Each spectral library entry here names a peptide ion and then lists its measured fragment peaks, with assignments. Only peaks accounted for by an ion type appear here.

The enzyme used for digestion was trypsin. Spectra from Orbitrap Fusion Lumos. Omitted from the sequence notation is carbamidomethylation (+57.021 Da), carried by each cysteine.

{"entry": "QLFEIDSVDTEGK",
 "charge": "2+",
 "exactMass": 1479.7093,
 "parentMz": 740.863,
 "x": [1239.57,1092.50,1074.49,1029.49,963.46,850.38,832.37,815.39,735.35,728.36,648.32,549.25,531.24,501.24,500.26,434.22,390.20,389.22,372.19,371.21,333.18,315.17,277.12,249.12,242.15,225.12,224.14,214.15,204.13,186.12,147.11,129.10,120.08],
 "RelativeIntensity": [72,44,16,14,73,100,8,8,55,13,17,55,7,17,18,50,12,18,37,11,19,16,70,15,35,13,37,98,43,7,7,10,96],
 "ion": ["y11","y10","y10-H2O","b9-H2O","y9","y8","y8-H2O","b7-H2O","y7","b6-H2O","y6","y5","y5-H2O","b4-NH3","b4-H2O","y4","internal LFE","b3","b3-NH3","b3-H2O","y3","y3-H2O","internal FE","internal FE-CO","b2","b2-NH3","b2-H2O","a2","y2","y2-H2O","y1","y1-H2O","Imm-F"]}
Posterior probability: 0.99

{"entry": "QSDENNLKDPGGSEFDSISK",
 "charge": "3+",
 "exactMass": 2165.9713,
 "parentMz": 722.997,
 "x": [1366.65,1238.56,1123.52,1105.51,1026.47,1026.44,1009.44,969.45,912.43,825.40,784.31,783.33,696.35,670.24,556.20,549.29,434.26,347.23,314.10,245.08,234.14,199.07,188.10,147.11,129.10,120.08,102.05,101.07],
 "RelativeIntensity": [13,10,100,11,24,17,7,17,12,11,13,10,24,15,6,11,17,5,5,6,26,5,5,7,31,5,5,6],
 "ion": ["y13","y12","y11","y11-H2O","y10","b9-H2O","y10-NH3","y9","y8","y7","b7-NH3","b7-H2O","y6","b6-H2O","b5-H2O","y5","y4","y3","b3-NH3","internal DE","y2","b2-NH3","a2","y1","y1-H2O","Imm-F","Imm-E","a1"]}
Posterior probability: 0.99

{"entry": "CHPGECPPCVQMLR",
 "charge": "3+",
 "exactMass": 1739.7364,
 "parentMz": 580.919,
 "x": [1000.51,903.45,886.43,838.30,806.40,741.24,646.37,547.30,530.27,444.15,419.24,298.10,288.20,284.12,258.09,175.12,155.08,133.04,110.07],
 "RelativeIntensity": [77,100,4,9,35,68,36,29,4,21,8,34,5,7,4,11,3,12,4],
 "ion": ["y8","y7","y7-NH3","b7","y6","b6","y5","y4","y4-NH3","internal PGEC","y3","b2","y2","internal PGE","internal CP","y1","internal PG","a1","Imm-H"]}
Posterior probability: 0.99

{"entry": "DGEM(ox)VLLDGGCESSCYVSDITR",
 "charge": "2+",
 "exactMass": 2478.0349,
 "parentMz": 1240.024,
 "x": [1931.85,1818.77,1705.68,1591.64,1590.65,1476.61,1316.58,1187.54,1100.50,1013.47,853.44,690.38,661.28,633.29,597.29,591.31,548.20,530.19,520.21,504.28,484.20,449.13,431.12,389.25,360.20,334.11,302.10,277.08,276.17,247.11,219.12,175.12],
 "RelativeIntensity": [16,34,22,67,46,15,17,43,27,18,21,22,28,9,23,62,48,18,29,18,18,100,26,63,14,23,61,20,16,14,12,21],
 "ion": ["y17","y16","y15","y14 13C","y14","y12","y11","y10","y9","y8","y7","y6","b6","a6","b6-CH4SO","y5","b5","b5-H2O","a5","y4","b5-CH4SO","b4","b4-H2O","y3","internal M(ox)VL","internal GEM(ox)","b3","internal EM(ox)","y2","internal M(ox)V","internal M(ox)V-CO","y1"]}
Posterior probability: 0.99